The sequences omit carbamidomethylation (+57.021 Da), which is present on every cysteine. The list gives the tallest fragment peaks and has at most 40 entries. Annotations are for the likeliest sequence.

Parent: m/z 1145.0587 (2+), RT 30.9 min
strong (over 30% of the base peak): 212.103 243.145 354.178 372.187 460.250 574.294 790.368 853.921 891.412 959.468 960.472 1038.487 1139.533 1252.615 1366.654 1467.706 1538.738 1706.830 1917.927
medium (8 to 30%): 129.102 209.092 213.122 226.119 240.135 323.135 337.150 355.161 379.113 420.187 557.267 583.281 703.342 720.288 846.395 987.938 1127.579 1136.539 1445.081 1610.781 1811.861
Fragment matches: y4 = 460.25; y5 +N = 574.29; y6 +E = 703.34; y7 +S = 790.37; y8 +T = 891.41; y9 +F = 1038.49; y10 +T = 1139.53; y11 +I = 1252.62; y12 +N = 1366.65; y13 +T = 1467.71; y14 +A = 1538.74; y16 +PA = 1706.83; y16^2 = 853.92; y18 +PN = 1917.93; y18^2 = 959.47; b2 +NK = 243.15; b3 +E = 372.19; b5 +PN = 583.28; y5-17 = 557.27; b2-17 = 226.12; b3-18 = 354.18; b3-17 = 355.16; b17-18 = 1811.86; p-17^2 = 1136.54; internal PN = 212.10; internal PAA = 240.14
Best hit: NKEPNPAATNITFTSENPSTR [99%]
Modifications: none
Error: -0.2 ppm
Explained intensity: 80%
Cleavages seen: 14 of 20
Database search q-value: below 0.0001
Precursor neutral mass: 2288.103 Da
Order not fixed by the main ion series: N1-K2, P4-N5, P6-A7, P18-R21

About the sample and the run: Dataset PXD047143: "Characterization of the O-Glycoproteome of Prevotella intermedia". Origin (species): Prevotella intermedia ATCC 25611 = DSM 20706. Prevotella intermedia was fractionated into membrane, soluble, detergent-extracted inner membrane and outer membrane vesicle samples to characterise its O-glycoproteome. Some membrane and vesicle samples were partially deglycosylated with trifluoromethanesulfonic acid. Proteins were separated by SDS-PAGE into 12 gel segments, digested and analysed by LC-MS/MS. The sample: strain: ATCC 25611. Proteins were digested with trypsin. MS used: Orbitrap Fusion Lumos.